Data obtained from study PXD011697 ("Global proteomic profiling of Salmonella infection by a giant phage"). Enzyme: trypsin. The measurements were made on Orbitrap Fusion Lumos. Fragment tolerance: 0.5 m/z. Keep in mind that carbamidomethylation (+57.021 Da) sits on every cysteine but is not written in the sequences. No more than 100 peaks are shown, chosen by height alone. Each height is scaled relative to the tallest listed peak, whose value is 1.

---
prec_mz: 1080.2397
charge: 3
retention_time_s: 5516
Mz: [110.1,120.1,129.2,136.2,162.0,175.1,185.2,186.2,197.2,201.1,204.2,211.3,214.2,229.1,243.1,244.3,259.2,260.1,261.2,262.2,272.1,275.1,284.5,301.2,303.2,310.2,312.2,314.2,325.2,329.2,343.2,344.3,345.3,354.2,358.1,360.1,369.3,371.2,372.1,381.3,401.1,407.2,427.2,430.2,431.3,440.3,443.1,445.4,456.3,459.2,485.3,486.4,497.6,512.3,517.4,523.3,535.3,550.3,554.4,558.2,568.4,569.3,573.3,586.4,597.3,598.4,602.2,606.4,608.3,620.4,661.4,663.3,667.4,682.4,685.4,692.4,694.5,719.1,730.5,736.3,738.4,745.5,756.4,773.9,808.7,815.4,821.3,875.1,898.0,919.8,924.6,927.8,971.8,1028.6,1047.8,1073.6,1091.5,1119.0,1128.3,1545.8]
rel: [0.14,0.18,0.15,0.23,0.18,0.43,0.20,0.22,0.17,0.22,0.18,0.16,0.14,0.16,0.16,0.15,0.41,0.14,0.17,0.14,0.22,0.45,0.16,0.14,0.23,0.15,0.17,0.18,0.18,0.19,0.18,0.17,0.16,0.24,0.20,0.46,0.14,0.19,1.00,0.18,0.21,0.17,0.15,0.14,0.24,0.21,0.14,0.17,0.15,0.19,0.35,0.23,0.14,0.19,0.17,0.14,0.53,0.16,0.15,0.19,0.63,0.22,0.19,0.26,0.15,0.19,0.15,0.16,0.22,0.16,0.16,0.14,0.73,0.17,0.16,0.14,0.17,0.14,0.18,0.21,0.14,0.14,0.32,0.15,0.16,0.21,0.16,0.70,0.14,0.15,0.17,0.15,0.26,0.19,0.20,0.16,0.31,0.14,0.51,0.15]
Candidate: (+42.01)-TDLITVAVEPTDSPVIAQALAGEEIKPGPHK - 0.45; else (+42.01)-TDLITVAVEPTDSPVIAQALAGEELKPGPHK - 0.45
Leucine and isoleucine cannot be told apart here.
Explained peaks, assuming the first: y3 (381.3); y5 (535.3); y6 (663.3); y10 (1091.5); y15 (1545.8); y15²⁺ (773.9); y19²⁺ (971.8); y22²⁺ (1128.3); b2 (259.2); b3 (372.1); b4 (485.3); b5 (586.4); b6 (685.4); b7 (756.4); y10-H2O (1073.6); b3-H2O (354.2); b6-H2O (667.4); immonium H (110.1)